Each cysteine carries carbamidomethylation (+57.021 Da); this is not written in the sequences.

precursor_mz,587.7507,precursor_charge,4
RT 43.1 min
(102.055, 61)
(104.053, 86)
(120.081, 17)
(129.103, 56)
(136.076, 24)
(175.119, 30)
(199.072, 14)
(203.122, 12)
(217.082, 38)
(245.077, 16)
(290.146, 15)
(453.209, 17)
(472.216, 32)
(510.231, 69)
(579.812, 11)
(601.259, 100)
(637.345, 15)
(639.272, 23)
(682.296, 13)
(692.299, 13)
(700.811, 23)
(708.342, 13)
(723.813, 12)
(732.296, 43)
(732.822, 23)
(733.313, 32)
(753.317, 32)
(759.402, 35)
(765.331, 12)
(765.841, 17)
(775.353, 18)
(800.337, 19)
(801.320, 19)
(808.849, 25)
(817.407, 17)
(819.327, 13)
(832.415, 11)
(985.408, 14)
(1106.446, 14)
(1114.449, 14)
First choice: READEMSESAKETMNEGYDR
P(correct): 99%
Formula: C92H146N28O40S2; Calculated mass: 2346.9693 Da; Mass error: +1.9 ppm; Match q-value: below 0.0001; Order not fixed by the main ion series: R1-D4, S9-A10
Fragment assignments: 601.259 b5+ | 104.053 immonium M | 510.231 y4+ | 102.055 immonium E | 732.296 b6+ | 217.082 int. SE | 472.216 b4+ | 753.317 y6+ | 175.119 y1+ | 808.849 y14++ | 136.076 immonium Y | 639.272 y5+ | 700.811 y12++ | 732.822 b13++ | 800.337 y14-NH3++ | 801.320 b7-H2O+ | 453.209 y3+ | 245.077 int. DE | 290.146 y2+ | 1106.446 b10+ | 985.408 y8+ | 1114.449 y9+ | 199.072 int. SE-H2O | 682.296 b12++ | 692.299 y12-NH3++ | 819.327 b7+ | 723.813 b13-H2O++ | 765.331 y13++

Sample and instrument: The protease here was trypsin. These are HCD spectra acquired on Orbitrap Exploris 480.